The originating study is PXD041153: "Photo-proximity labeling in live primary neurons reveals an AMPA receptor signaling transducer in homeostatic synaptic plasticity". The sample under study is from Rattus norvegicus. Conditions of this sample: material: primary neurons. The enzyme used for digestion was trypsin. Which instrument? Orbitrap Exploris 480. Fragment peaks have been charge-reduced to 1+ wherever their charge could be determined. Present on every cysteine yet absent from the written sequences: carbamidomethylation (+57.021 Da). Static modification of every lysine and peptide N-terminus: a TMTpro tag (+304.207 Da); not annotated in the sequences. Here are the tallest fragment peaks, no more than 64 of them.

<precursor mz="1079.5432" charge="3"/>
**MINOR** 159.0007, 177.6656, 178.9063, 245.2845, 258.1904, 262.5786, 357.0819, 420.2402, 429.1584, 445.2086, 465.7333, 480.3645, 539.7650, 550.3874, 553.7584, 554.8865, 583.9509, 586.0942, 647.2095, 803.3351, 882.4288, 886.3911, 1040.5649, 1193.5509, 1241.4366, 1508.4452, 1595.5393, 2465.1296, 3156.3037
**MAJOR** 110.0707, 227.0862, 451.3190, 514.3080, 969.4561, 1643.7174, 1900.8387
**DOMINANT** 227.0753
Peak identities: 110.0707 [imm H]; 420.2402 [b1]; 451.3190 [y1]; 550.3874 [y2]; 553.7584 [b7²⁺]; 882.4288 [b5]; 886.3911 [b14²⁺]; 969.4561 [b6]; 1040.5649 [y6]; 1193.5509 [b8]; 1643.7174 [b12]
Ranking:
  DFNSNSHSSTFDAGAGIALNDNFVK (0.90)
PTMs: only the fixed ones | Chemical formula: C129[13C]14H216N34[15N]4O47 | Theoretical neutral mass: 3235.6031 Da | Intensity explained: 41% | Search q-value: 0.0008 | Measured neutral mass: 3235.608 Da | Specificity: one end was not made by the enzyme | Stretches of unproven order: F2-N5, S9-D12, A13-G14, A15-L19, N20-F23